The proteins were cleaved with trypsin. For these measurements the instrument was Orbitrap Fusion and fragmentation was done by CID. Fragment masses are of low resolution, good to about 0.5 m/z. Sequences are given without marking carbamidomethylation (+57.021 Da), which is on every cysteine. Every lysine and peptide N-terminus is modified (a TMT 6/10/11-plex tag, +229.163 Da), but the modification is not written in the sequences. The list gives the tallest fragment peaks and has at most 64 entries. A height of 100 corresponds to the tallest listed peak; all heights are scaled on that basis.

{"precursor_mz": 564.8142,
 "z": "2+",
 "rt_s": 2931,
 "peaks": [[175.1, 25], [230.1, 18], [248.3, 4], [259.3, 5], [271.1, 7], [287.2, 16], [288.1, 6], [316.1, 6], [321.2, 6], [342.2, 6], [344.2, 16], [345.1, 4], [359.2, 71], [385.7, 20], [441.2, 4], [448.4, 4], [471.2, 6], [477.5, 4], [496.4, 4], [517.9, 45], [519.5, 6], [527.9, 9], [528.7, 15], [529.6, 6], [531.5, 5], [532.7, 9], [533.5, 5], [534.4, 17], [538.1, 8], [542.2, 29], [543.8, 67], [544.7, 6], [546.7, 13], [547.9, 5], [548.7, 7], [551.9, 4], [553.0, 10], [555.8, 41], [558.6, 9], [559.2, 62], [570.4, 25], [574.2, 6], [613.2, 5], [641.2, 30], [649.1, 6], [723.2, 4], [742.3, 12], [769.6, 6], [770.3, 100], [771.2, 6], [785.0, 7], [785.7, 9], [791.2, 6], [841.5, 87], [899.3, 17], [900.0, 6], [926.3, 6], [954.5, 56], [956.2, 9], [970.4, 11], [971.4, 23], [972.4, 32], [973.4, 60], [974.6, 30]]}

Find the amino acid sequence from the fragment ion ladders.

Precursor at m/z 564.8142 and 2+, hence neutral mass 1127.614 Da.

The y series is read from the C-terminus and starts from water plus a proton (19.018):
y1 175.1: +156.1 = R
y3 359.2: +184.1 = tentatively A + L/I, or P + S, order unknown
y5 559.2: +200.0 = tentatively A + E, or L/I + S, or T + V, order unknown
Remaining mass between the last y ion and MH+: 569.4 = residues left unassigned

b series | from N-terminus | start H+ (1.007):
b1 287.2: +286.2 = G with the terminal +229.16
b2 344.2: +57.0 = G
b3 441.2: +97.0 = P
b4 570.4: +129.2 = E
b5 641.2: +70.8 = A
b6 770.3: +129.1 = E
b7 841.5: +71.2 = A
b8 954.5: +113.0 = L/I
Between the last b ion and the whole peptide (MH+ - H2O): 156.1 = R

Match = GGPEAEALR, mass (calc.) = 1127.614 Da. The masses do not tell L from I, so that choice is not read from the ladders.

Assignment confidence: confident, 99%
Peak identities: 175.1 is y1; 359.2 is y3; 559.2 is y5; 287.2 is b1; 344.2 is b2; 441.2 is b3; 570.4 is b4; 641.2 is b5; 770.3 is b6; 841.5 is b7; 954.5 is b8; 342.2 is y3-NH3; 471.2 is y4-NH3; 259.3 is a1; 316.1 is a2; 742.3 is a6; 542.2 is y5-NH3 or a4; 555.8 is precursor-H2O(2+); 771.2 is b6 13C